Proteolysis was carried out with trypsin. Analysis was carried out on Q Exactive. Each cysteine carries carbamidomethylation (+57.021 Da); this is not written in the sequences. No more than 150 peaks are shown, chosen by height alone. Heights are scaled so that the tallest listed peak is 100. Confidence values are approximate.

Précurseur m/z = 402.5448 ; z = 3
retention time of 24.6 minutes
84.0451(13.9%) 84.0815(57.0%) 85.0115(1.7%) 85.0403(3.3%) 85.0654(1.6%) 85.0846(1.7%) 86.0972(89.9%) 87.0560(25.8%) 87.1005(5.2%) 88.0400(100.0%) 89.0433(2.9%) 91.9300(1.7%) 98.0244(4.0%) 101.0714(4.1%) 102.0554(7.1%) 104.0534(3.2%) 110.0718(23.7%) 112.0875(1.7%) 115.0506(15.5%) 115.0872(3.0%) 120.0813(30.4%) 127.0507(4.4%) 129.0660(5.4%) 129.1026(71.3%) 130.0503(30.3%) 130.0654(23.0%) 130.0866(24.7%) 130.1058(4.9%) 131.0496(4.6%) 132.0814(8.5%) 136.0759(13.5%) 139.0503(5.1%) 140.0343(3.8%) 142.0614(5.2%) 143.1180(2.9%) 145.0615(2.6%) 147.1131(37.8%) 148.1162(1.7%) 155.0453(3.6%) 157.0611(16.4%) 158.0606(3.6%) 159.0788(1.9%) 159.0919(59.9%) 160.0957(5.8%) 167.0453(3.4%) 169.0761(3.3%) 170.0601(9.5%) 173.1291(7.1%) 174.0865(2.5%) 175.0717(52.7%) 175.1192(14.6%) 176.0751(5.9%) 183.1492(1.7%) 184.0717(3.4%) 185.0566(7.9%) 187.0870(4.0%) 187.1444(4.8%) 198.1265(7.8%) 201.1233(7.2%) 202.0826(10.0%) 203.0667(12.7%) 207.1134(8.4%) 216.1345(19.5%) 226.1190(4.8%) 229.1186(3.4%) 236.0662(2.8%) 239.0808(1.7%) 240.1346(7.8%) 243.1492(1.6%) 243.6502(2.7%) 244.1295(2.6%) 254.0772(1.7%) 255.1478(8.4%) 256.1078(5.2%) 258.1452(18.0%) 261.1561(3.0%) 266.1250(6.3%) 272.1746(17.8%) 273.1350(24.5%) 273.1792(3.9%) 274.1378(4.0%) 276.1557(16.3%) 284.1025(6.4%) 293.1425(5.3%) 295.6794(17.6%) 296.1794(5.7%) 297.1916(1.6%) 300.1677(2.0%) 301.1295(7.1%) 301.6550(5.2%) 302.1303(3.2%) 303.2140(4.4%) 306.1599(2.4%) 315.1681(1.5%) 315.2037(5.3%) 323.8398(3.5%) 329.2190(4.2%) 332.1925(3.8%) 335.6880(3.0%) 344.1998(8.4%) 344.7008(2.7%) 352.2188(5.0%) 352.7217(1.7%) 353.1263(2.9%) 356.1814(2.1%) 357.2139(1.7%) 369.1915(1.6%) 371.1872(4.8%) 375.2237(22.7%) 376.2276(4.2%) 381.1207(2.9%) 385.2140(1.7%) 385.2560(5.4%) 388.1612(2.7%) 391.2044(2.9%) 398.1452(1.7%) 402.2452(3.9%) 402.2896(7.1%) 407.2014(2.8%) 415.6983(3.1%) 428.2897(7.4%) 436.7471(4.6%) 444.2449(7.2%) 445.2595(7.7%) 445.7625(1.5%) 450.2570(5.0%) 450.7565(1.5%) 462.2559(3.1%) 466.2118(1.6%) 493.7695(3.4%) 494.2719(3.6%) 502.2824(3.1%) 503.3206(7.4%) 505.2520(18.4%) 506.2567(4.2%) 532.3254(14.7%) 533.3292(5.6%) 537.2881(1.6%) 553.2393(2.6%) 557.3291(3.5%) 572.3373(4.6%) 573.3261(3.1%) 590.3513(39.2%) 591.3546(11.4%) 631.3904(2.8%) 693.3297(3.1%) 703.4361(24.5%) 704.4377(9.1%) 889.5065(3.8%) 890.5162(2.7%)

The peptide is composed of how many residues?
It has 10 residues.

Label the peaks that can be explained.
| m/z | ion |
|---|---|
| 147.1131 | y1 |
| 276.1557 | y2 |
| 375.2237 | y3 |
| 503.3206 | y4 |
| 590.3513 | y5 |
| 295.6794 | y5++ |
| 703.4361 | y6 |
| 352.2188 | y6++ |
| 889.5065 | y7 |
| 445.2595 | y7++ |
| 502.2824 | y8++ |
| 203.0667 | b2 |
| 129.1026 | y1-H2O |
| 130.0866 | y1-NH3 |
| 258.1452 | y2-H2O |
| 357.2139 | y3-H2O |
| 243.6502 | y4-NH3++ |
| 572.3373 | y5-H2O |
| 573.3261 | y5-NH3 |
| 436.7471 | y7-NH3++ |
| 493.7695 | y8-NH3++ |
| 537.2881 | y9-NH3++ |
| 185.0566 | b2-H2O |
| 407.2014 | b7-H2O++ |
| 88.0400 | a1 |
| 175.0717 | a2 |
| 173.1291 | internal IS-CO |
| 174.0865 | internal SN-CO |
| 184.0717 | internal SN-H2O |
| 201.1233 | internal IS |
| 202.0826 | internal SN |
| 216.1345 | internal SK |
| 229.1186 | internal VE |
| 273.1350 | internal NW-CO |
| 297.1916 | internal SKV-H2O |
| 301.1295 | internal NW |
| 315.2037 | internal SKV |
| 329.2190 | internal ISK |
| 388.1612 | internal SNW |
| 428.2897 | internal ISKV |
| 444.2449 | internal SKVE |
| 84.0451 | E-H2O immonium |
| 84.0815 | K-NH3 immonium |
| 86.0972 | L/I immonium |
| 87.0560 | N immonium |
| 102.0554 | E immonium |
| 159.0919 | W immonium |
| 87.1005 | L/I immonium 13C |
| 89.0433 | a1 13C |
| 148.1162 | y1 13C |
| 160.0957 | W immonium 13C |
| 176.0751 | a2 13C |
| 274.1378 | internal NW-CO 13C |
| 296.1794 | y5++ 13C |
| 302.1303 | internal NW 13C |
| 352.7217 | y6++ 13C |
| 376.2276 | y3 13C |
| 445.7625 | y7++ 13C |
| 494.2719 | y8-NH3++ 13C |
| 591.3546 | y5 13C |
| 704.4377 | y6 13C |
| 890.5162 | y7 13C |

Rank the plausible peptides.
DSNWISKVEK - 0.99

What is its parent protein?
Transferrin receptor protein 1 (Tfrc, Q62351), residues 528 to 537.

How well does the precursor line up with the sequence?
The computed m/z is 402.5435; the error is therefore +3.1 ppm.

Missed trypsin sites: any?
Uncut after K7; total 1.